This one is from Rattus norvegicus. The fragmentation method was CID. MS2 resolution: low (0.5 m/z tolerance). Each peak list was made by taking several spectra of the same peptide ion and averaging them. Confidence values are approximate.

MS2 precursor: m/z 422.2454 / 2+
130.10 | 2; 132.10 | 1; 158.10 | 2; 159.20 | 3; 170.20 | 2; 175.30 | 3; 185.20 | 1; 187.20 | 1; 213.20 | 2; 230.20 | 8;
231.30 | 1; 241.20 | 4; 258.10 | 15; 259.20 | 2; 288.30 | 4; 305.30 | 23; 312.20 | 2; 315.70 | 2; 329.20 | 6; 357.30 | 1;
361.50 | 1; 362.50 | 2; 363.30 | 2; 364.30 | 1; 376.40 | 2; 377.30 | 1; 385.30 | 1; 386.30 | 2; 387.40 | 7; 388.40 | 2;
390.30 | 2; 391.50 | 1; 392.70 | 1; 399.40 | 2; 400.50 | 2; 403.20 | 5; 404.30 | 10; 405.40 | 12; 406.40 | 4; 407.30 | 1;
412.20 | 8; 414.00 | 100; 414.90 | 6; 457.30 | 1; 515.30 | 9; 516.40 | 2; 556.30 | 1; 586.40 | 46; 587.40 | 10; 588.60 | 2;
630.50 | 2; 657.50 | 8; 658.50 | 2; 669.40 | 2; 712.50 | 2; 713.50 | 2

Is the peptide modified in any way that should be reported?
No reportable modification.

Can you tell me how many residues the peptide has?
7 amino acid residues.

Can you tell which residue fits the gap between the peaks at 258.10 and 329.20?
It works out to 71.10, which fits alanine (A) (residue mass 71.04).

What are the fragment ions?
- 175.30: y1
- 288.30: y2
- 387.40: y3
- 515.30: y4
- 586.40: y5
- 657.50: y6
- 258.10: b2
- 329.20: b3
- 158.10: y1-NH3
- 230.20: a2
- 388.40: y3 isotope
- 516.40: y4 isotope
- 587.40: y5 isotope
- 658.50: y6 isotope

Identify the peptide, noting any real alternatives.
WAAQVIR, secure